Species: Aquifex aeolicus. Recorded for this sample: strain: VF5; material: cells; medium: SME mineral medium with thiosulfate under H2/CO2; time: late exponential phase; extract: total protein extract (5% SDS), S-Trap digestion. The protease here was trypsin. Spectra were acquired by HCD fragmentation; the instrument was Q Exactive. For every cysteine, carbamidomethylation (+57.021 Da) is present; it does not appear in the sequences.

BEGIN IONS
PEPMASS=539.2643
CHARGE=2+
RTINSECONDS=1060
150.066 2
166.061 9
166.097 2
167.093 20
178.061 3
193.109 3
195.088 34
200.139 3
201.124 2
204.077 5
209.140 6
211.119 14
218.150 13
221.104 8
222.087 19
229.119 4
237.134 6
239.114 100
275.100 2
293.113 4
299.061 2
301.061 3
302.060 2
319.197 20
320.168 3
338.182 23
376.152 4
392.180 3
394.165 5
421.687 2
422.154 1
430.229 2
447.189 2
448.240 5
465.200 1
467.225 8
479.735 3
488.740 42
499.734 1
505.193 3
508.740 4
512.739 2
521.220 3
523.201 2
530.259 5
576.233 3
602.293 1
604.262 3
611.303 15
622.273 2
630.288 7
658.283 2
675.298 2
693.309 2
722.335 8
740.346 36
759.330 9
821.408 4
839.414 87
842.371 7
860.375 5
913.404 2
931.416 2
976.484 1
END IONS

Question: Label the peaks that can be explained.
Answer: 218.15 y2 +AK, 319.20 y3 +T, 448.24 y4 +E, 611.30 y5 +Y, 740.35 y6 +E, 839.41 y7 +V, 488.74 y8 2+ +H, 239.11 b2 +TH, 338.18 b3 +V, 467.23 b4 +E, 630.29 b5 +Y, 759.33 b6 +E, 860.38 b7 +T, 931.42 b8 +A, 200.14 y2-H2O, 201.12 y2-NH3, 430.23 y4-H2O, 722.34 y6-H2O, 821.41 y7-H2O, 479.74 y8-H2O 2+, 221.10 b2-H2O, 320.17 b3-H2O, 842.37 b7-H2O, 421.69 b7-H2O 2+, 913.40 b8-H2O, 211.12 a2, 602.29 a5, 530.26 precursor-H2O 2+, 209.14 int. HV-CO, 229.12 int. VE, 237.13 int. HV, 275.10 int. EY-H2O, 293.11 int. EY, 392.18 int. VEY, 422.15 int. EYE, 465.20 int. YETA, 521.22 int. VEYE, 523.20 int. EYET

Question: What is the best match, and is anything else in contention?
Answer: THVEYETAK
Probability correct: 0.99
Other contenders: none found

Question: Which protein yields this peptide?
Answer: Elongation factor Tu (tufA, O66429), residues 70 to 78.

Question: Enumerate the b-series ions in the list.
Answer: b2, b3, b4, b5, b6, b7 and b8.

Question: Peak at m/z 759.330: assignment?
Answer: The ion at m/z 759.330 is b6, corresponding to the first 6 residues (THVEYE), charge 1+.

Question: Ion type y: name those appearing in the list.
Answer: y2, y3, y4, y5, y6, y7 and y8.